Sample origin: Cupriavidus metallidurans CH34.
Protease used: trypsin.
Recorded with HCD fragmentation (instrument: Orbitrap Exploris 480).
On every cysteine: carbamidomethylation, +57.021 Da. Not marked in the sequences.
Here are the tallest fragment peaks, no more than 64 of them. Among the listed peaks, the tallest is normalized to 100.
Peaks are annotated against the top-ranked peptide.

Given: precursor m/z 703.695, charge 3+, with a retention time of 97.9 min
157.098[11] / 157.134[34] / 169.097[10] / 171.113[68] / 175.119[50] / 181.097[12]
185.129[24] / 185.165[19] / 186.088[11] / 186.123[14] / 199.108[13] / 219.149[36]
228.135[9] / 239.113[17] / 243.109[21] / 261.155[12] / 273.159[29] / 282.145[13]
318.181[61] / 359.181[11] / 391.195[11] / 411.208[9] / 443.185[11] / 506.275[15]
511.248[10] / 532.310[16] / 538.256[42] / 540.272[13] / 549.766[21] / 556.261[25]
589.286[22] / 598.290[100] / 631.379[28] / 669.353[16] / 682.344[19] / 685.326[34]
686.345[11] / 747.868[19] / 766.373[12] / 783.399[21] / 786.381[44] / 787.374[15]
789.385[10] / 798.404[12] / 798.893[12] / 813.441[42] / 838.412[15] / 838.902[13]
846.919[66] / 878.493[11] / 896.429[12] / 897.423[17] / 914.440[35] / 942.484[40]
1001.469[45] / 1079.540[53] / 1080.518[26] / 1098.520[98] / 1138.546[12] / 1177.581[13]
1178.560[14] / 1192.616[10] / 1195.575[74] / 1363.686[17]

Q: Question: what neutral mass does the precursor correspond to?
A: In daltons, 2108.063, from (m/z − 1.00728) × 3.

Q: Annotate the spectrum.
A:
171.113: b2
175.119: y1
318.181: b3
506.275: y4
540.272: y9++
682.344: y12++
747.868: y13++
789.385: y14-H2O++
813.441: y7
838.412: y15-NH3++
846.919: y15++
942.484: y8
1079.540: y9
1192.616: y10
1363.686: y12

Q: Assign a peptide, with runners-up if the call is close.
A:
1. VAFVPTMGNLHEGHLSLMR, 0.99

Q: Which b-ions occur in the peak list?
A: b2 and b3.